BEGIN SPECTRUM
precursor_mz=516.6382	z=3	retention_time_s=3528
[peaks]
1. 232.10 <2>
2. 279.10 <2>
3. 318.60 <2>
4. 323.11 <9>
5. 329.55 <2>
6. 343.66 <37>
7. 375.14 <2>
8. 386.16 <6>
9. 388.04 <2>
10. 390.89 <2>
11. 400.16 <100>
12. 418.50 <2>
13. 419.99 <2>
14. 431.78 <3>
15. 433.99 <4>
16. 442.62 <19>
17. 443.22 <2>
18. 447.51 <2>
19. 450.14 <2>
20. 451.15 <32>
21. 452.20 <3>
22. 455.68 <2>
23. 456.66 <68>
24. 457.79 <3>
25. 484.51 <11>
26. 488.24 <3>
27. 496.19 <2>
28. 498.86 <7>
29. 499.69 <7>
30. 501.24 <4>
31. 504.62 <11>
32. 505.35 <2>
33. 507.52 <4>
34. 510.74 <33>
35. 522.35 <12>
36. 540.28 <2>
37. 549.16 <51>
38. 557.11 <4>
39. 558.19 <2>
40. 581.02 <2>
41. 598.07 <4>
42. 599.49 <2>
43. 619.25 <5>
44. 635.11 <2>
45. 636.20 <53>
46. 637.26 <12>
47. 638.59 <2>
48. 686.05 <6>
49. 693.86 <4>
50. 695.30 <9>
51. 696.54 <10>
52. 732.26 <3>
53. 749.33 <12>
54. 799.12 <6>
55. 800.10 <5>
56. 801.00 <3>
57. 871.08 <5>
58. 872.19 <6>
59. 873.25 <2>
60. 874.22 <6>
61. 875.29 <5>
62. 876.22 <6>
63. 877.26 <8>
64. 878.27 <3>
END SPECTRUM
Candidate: [+304.2071]-DHELINAK[+304.2071] (confidence 99%)
Chemical formula: C56[13C]14H116N14[15N]4O20
Backbone bonds with an ion: 6 of 7
Neutral mass: 1546.893 Da
Residues whose order the peaks leave open: D1-H2
Fragment ions:
343.66 b_3++
375.14 y_4++
400.16 b_4++
431.78 y_5++
451.15 y_1
452.20 y_1 13C
456.66 b_5++
504.62 b_6-H2O++
510.74 p-H2O+++
522.35 y_2
549.16 b_7++
557.11 b_2
558.19 b_2 13C
619.25 y_3-NH3
636.20 y_3
637.26 y_3 13C
686.05 b_3
749.33 y_4

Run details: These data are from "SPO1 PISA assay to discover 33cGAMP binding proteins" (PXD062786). Taxonomy: Bacillus phage SPO1. Experimental condition: material: phage-infected cell lysate; extract: soluble protein after heat treatment (PISA); multiplexed conditions: buffer control, 3′3′-cGAMP 200 µM, 3′3′-cGG 200 µM; heat gradient 48–58 °C. Proteolytic enzyme: trypsin. These are CID spectra acquired on Orbitrap Eclipse. Fragment tolerance: 0.5 m/z.